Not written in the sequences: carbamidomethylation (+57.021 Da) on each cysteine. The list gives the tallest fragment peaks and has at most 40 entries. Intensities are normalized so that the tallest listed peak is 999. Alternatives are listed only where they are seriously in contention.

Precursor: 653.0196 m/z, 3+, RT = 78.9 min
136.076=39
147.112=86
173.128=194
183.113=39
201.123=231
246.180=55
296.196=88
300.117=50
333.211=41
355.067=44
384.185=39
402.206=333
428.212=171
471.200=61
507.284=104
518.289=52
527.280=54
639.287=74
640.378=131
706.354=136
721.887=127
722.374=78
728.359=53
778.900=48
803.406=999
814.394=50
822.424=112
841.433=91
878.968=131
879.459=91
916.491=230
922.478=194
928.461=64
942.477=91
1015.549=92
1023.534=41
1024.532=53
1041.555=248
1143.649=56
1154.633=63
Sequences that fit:
  ISISNPSDKVLPGMNASVK	99%
Elemental formula: C84H145N23O28S; Matched intensity: 84%; Protein: YhbJ (BATR1942_02100, A0ABN3Z641); Taxon: Bacillus atrophaeus; Neutral mass: 1956.037 Da; Residues whose order the peaks leave open: P6-D8, G13-M14, N15-A16
Peak labels: y1 = 147.11, y2 = 246.18, y3 = 333.21, y5 = 518.29, y7 = 706.35, y8 = 803.41, y8²⁺ = 402.21, y9 = 916.49, y10 = 1015.55, y11 = 1143.65, y14²⁺ = 721.89, y15²⁺ = 778.90, y16²⁺ = 822.42, y17²⁺ = 878.97, y18²⁺ = 922.48, b2 = 201.12, b8 = 814.39, b9 = 942.48, b10 = 1041.56, b11 = 1154.63, b2-H2O = 183.11, b3-H2O = 296.20, b10-H2O = 1023.53, b10-NH3 = 1024.53, a2 = 173.13, internal PSD = 300.12, internal PSDK = 428.21, internal PGMNA = 471.20, internal PSDKV = 527.28

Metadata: In terms of species, the sample is from Bacillus atrophaeus ATCC 9372. Recorded for this sample: strain: ATCC 9372; material: spores; extract: SDS-PAGE single band, trypsin digest. For digestion, trypsin was used. Spectrometer: Q Exactive HF.